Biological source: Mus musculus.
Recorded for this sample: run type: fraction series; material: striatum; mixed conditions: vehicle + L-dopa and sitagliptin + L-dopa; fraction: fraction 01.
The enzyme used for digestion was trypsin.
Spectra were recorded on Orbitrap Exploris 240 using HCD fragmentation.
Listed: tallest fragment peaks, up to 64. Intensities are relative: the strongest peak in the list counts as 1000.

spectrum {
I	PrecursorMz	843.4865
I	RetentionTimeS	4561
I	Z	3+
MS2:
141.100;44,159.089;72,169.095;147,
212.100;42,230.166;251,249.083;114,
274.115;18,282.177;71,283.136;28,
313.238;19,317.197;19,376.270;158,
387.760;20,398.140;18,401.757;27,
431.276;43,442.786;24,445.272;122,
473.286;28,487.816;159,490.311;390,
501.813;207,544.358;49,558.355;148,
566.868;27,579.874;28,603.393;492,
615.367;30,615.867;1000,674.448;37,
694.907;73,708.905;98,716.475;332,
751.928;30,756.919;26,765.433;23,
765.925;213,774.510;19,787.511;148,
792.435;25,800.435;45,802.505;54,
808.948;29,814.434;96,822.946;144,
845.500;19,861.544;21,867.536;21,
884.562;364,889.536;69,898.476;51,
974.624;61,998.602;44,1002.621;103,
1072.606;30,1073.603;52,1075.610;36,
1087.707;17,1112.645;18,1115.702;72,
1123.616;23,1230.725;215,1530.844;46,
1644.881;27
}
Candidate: (+229.16)-SK(+229.16)QSLIDWNNPAIINK(+229.16)
Certainty: 0.99
Modified residues: a TMT 6/10/11-plex tag on the N-terminus, a TMT 6/10/11-plex tag on K2 and a TMT 6/10/11-plex tag on K16; Calculated mass: 2527.4731 Da; Organism: Mus musculus
Interpreted peaks: 141.100 [PA-CO internal]; 159.089 [imm(W)]; 169.095 [PA internal]; 212.100 [NP internal]; 230.166 [intact tag]; 282.177 [PAI internal]; 283.136 [NPA internal]; 317.197 [b1]; 376.270 [y1]; 401.757 [b3++]; 442.786 [y6++]; 445.272 [b4++]; 473.286 [y2-NH3]; 490.311 [y2]; 501.813 [b5++]; 558.355 [b6++]; 603.393 [y3]; 615.867 [b7++]; 674.448 [b2]; 708.905 [b8++]; 716.475 [y4]; 756.919 [b9-H2O++]; 765.925 [b9++]; 774.510 [a3]; 787.511 [y5]; 802.505 [b3]; 814.434 [b10-NH3++]; 822.946 [b10++]; 861.544 [a4]; 867.536 [y6-NH3]; 884.562 [y6]; 889.536 [b4]; 898.476 [b12-NH3++]; 974.624 [a5]; 998.602 [y7]; 1002.621 [b5]; 1087.707 [a6]; 1112.645 [y8]; 1115.702 [b6]; 1230.725 [b7]; 1530.844 [b9]; 1644.881 [b10]